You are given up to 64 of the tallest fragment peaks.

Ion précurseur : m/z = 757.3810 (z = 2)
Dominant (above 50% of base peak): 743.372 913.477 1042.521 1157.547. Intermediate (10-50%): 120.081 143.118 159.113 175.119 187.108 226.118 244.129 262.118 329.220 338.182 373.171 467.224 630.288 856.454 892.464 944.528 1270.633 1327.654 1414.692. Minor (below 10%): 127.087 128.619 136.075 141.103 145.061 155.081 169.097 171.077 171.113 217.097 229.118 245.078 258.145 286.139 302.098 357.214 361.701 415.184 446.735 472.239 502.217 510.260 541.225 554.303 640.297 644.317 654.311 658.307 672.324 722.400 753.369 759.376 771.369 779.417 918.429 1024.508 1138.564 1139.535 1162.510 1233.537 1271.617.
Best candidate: VSGLDEGLLYEYR, probability 99%
Mods: none; Chemical formula: C68H104N16O23; Calculated monoisotopic mass: 1512.7460 Da; Precursor error: +0.9 ppm; Explained intensity: 80%; Bonds covered: 12 of 12; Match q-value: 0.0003; Source protein: Titin (Ttn, A0A8I5ZUN3); Organism: Rattus norvegicus; Observed mass: 1512.747 Da; Order not fixed by the main ion series: none
Peak labels:
y9: 1157.547
y7: 913.477
y5: 743.372
y8: 1042.521
y4: 630.288
b3-H2O: 226.118
y11: 1327.654
y12: 1414.692
y2: 338.182
b3: 244.129
y6: 856.454
a2: 159.113
b2: 187.108
a4: 329.220
y3: 467.224
internal SGLD: 373.171
y1: 175.119
internal GL-CO: 143.118
y10: 1270.633
internal GLD: 286.139
b5: 472.239
internal SGL: 258.145
internal DE: 245.078
b2-H2O: 169.097
internal GL: 171.113
y8-H2O: 1024.508
immonium Y: 136.075
b7-H2O: 640.297
y9-H2O: 1139.535
internal GLDE: 415.184
internal DEG: 302.098
b4: 357.214
internal SG: 145.061
b7: 658.307
internal LD: 229.118

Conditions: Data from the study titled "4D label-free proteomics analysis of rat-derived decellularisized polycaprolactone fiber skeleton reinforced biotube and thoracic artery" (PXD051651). The specimen is from Rattus norvegicus. The sample: material: decellularized polycaprolactone fiber reinforced biotube. Digested with trypsin. Fragment spectra were generated by HCD and measured on Orbitrap Fusion.